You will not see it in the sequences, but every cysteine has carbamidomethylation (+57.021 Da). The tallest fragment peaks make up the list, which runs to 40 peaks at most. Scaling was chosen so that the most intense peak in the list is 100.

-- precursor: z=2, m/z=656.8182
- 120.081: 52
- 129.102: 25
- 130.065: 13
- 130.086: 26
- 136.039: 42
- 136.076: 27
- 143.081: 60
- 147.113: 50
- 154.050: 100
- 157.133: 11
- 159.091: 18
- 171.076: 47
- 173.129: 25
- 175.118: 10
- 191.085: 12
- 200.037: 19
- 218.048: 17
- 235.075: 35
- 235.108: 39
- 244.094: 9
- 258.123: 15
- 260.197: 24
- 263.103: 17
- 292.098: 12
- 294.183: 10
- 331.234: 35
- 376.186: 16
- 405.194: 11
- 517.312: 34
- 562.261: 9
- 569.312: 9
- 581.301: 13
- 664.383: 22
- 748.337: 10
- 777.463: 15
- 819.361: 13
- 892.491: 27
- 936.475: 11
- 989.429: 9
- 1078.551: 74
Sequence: SM(+15.99)GEDLFWAIK (0.99)
Modified residues: oxidation on M2; Chemical formula: C60H89N13O18S; Precursor error: +3.7 ppm; Cleavages seen: 9 of 10; Source protein: Berberine bridge enzyme-like 21 (OLEA9_A087760, A0A8S0TPM4); Position in protein: 214-224; Protein's organism: Olea europaea; Residues the ladder does not order: S1-M2
Peak labels: 147.113 -> y1, 260.197 -> y2, 331.234 -> y3, 517.312 -> y4, 664.383 -> y5, 777.463 -> y6, 892.491 -> y7, 1078.551 -> y9, 235.075 -> b2, 292.098 -> b3, 129.102 -> y1-H2O, 130.086 -> y1-NH3, 171.076 -> b2-CH4SO, 989.429 -> b9-CH4SO, 258.123 -> int. WA, 376.186 -> int. DLF, 405.194 -> int. FWA, 120.081 -> immonium F, 159.091 -> immonium W

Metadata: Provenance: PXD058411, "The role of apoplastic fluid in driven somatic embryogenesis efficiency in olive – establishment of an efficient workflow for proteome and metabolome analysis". Species sampled: Olea europaea subsp. europaea. Conditioned medium centrifuged, filtered (0.45/0.22 µm), lyophilized, TCA/acetone precipitated (or loaded directly), S-Trap trypsin digestion, C18 StageTip cleanup; nanoLC on 50 cm C18, 90 min gradient, Orbitrap Exploris 240 positive DDA top20 HCD. Experimental condition: strain: cultivar Galega vulgar, embryogenic line; material: conditioned culture medium (secretome). Digested with trypsin. The mass spectrometer used for acquisition was Orbitrap Exploris 240.